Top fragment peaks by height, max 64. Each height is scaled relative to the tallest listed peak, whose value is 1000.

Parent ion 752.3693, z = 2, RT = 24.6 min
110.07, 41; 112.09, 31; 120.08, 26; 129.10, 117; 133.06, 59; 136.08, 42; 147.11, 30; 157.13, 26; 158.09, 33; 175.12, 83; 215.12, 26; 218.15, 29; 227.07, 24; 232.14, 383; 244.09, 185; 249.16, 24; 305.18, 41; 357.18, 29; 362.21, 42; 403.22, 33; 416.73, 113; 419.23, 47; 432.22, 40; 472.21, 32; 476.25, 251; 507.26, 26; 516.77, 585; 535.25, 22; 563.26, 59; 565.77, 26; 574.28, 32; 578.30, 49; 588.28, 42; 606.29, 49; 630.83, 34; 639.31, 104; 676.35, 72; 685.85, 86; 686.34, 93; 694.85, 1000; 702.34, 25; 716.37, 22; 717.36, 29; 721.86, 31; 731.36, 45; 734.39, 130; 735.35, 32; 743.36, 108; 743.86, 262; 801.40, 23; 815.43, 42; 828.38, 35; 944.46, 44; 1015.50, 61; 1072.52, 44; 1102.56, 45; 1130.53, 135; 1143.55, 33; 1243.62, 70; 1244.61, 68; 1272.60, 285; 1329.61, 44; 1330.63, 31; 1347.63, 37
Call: DQLDAERIMAEGR, almost certain
Modifications: none
Elemental formula: C60H102N20O23S
Precursor mass error: +6.2 ppm
Bonds covered: 11 of 12
From protein: ThiH protein (thiH, Q72AA4)
Protein positions: 102-114
Species: Nitratidesulfovibrio vulgaris
Measured neutral mass: 1502.724 Da
Explained peaks:
110.07, 41 (?); 112.09, 31 (imm(R-NH3)); 120.08, 26 (?); 129.10, 117 (?); 133.06, 59 (?); 136.08, 42 (?); 147.11, 30 (?); 157.13, 26 (?); 158.09, 33 (y1-NH3); 175.12, 83 (y1); 215.12, 26 (y2-NH3); 218.15, 29 (?); 227.07, 24 (b2-NH3); 232.14, 383 (y2); 244.09, 185 (b2); 249.16, 24 (?); 305.18, 41 (?); 357.18, 29 (b3); 362.21, 42 (?); 403.22, 33 (?); 416.73, 113 (y7^2); 419.23, 47 (?); 432.22, 40 (y4); 472.21, 32 (b4); 476.25, 251 (?); 507.26, 26 (?); 516.77, 585 (y9^2); 535.25, 22 (?); 563.26, 59 (y5); 565.77, 26 (y10-NH3^2); 574.28, 32 (y10^2); 578.30, 49 (?); 588.28, 42 (?); 606.29, 49 (?); 630.83, 34 (y11^2); 639.31, 104 (?); 676.35, 72 (y6); 685.85, 86 (y12-H2O^2); 686.34, 93 (y12-NH3^2); 694.85, 1000 (y12^2); 702.34, 25 (?); 716.37, 22 (?); 717.36, 29 (?); 721.86, 31 (?); 731.36, 45 (?); 734.39, 130 (?); 735.35, 32 (?); 743.36, 108 (prec-H2O^2); 743.86, 262 (prec-NH3^2); 801.40, 23 (?); 815.43, 42 (y7-NH3); 828.38, 35 (b7); 944.46, 44 (y8-NH3); 1015.50, 61 (y9-NH3); 1072.52, 44 (b9); 1102.56, 45 (?); 1130.53, 135 (y10-NH3); 1143.55, 33 (b10); 1243.62, 70 (y11-NH3); 1244.61, 68 (a11); 1272.60, 285 (b11); 1329.61, 44 (b12); 1330.63, 31 (?); 1347.63, 37 (?)

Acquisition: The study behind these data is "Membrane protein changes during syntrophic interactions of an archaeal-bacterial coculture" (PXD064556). Species listed for the study: Nitratidesulfovibrio vulgaris str. Hildenborough and Methanococcus maripaludis S2. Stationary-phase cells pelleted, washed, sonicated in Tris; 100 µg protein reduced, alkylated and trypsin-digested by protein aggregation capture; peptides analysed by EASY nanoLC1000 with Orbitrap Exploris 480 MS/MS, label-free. Recorded for this sample: material: whole cells; medium: CCMA medium, anaerobic, 37 °C; time: stationary phase. The sample was digested using trypsin. The measurements used Orbitrap Exploris 480 as the mass spectrometer and HCD for fragmentation.